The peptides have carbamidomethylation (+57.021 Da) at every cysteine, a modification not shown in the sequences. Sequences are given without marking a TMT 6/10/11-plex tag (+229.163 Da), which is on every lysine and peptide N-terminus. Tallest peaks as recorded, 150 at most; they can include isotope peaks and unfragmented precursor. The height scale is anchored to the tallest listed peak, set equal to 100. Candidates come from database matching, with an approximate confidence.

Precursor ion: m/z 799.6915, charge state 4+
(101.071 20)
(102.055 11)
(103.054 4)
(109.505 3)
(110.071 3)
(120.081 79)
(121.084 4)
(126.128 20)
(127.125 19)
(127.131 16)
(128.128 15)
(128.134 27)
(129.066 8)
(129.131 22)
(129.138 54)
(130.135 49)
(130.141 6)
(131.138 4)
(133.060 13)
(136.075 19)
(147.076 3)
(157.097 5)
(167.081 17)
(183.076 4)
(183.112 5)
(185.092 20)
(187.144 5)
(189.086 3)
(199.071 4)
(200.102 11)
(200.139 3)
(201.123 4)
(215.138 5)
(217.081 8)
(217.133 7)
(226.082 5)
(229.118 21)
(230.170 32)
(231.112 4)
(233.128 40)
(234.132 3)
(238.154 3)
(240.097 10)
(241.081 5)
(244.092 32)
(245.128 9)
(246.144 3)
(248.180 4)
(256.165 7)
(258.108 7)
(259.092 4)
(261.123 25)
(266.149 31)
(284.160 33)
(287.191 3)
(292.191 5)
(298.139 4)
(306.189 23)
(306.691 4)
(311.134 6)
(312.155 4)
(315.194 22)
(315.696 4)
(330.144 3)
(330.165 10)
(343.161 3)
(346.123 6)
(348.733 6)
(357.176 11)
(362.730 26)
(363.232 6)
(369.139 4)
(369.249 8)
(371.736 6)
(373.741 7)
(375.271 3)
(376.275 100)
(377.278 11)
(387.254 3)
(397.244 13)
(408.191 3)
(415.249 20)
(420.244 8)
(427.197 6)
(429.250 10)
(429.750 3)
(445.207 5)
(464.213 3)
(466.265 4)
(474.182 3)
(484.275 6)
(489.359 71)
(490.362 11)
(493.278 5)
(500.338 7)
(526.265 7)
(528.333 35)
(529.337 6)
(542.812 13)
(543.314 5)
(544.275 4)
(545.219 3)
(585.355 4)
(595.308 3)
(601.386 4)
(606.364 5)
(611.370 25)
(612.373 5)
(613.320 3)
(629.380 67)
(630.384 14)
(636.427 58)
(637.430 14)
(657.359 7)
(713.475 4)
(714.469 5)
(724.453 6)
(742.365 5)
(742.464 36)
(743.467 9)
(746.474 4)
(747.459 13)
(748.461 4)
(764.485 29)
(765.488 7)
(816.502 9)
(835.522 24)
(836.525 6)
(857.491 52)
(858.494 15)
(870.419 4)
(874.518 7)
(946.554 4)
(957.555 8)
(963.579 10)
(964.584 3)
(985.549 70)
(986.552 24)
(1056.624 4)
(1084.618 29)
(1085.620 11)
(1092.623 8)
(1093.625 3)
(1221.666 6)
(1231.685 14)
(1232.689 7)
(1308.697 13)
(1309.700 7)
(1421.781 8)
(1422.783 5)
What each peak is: y1 +K = 376.275; y2 +L = 489.359; y3 +F = 636.427; y4 +Q = 764.485; y5 +A = 835.522; y6 +Q = 963.579; y7 +E = 1092.623; y8 +E = 1221.666; y9 +S = 1308.697; y10 +L = 1421.781; b1 +G = 287.191; b2 +Q = 415.249; b3 +L = 528.333; b4 +T = 629.380; b5 +I = 742.464; b6 +D = 857.491; b7 +Q = 985.549; b8 +V = 1084.618; b9 +F = 1231.685; y4-H2O = 746.474; y4-NH3 = 747.459; y6-NH3 = 946.554; b4-H2O = 611.370; b5-H2O = 724.453; a2 = 387.254; a3 = 500.338; a4 = 601.386; a5 = 714.469; a7 = 957.555; a8 = 1056.624; internal PS-CO = 157.097; internal PS-H2O = 167.081; internal LS-H2O = 183.112; internal PS = 185.092; internal LT-CO = 187.144; internal SE-CO = 189.086; internal SE-H2O = 199.071; internal QA = 200.102; internal LS = 201.123; internal LT = 215.138; internal SE = 217.081; internal FP-CO = 217.133; internal ID = 229.118; internal PY-CO = 233.128; internal EQ-H2O = 240.097; internal EE-H2O = 241.081; internal DQ = 244.092; internal FP = 245.128; internal EQ = 258.108; internal EE = 259.092; internal PY = 261.123; internal PSV-H2O = 266.149; internal PSV = 284.160; internal TID-H2O = 312.155; internal TID = 330.165; internal DQV = 343.161; internal SEE = 346.123; internal IDQ = 357.176; internal PSVL = 397.244; internal FPY = 408.191; internal PYPS = 445.207; internal SEEQ = 474.182; internal PSVLS = 484.275; internal PYPSV = 544.275; internal PSVLSE = 613.320; internal PYPSVL = 657.359; imm(Q) = 101.071; imm(E) = 102.055; imm(F) = 120.081; imm(Y) = 136.075; whole tag = 230.170; reporter ion = 126.128; reporter ion = 127.125; reporter ion = 127.131; reporter ion = 128.128; reporter ion = 128.134; reporter ion = 129.131; reporter ion = 129.138; reporter ion = 130.135; reporter ion = 130.141; reporter ion = 131.138; imm(F) 13C = 121.084; internal PY-CO 13C = 234.132; y1 13C = 377.278; y2 13C = 490.362; b3 13C = 529.337; b4-H2O 13C = 612.373; b4 13C = 630.384; y3 13C = 637.430; b5 13C = 743.467; y4-NH3 13C = 748.461; y4 13C = 765.488; y5 13C = 836.525; b6 13C = 858.494; y6 13C = 964.584; b7 13C = 986.552; b8 13C = 1085.620; y7 13C = 1093.625; b9 13C = 1232.689; y9 13C = 1309.700; y10 13C = 1422.783
Ranked matches:
#1 GQLTIDQVFPYPSVLSEEQAQFLK, probability 0.99
Modifications: only the fixed ones
Chemical formula: C142[13C]8H233N31[15N]2O43
Share of listed intensity explained: 84%
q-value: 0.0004
Protein match: Very long-chain specific acyl-CoA dehydrogenase, mitochondrial (Acadvl, P50544)
Location: 81-104
Species: Mus musculus

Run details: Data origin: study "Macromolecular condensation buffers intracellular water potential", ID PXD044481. Organism(s): Mus musculus. Sample details: material: primary lung fibroblasts; tmt channels: control, hypoosmotic, hyperosmotic, low temperature, high temperature (duplicates) mixed in one run. Protease: trypsin. Spectra were recorded on Q Exactive using HCD fragmentation.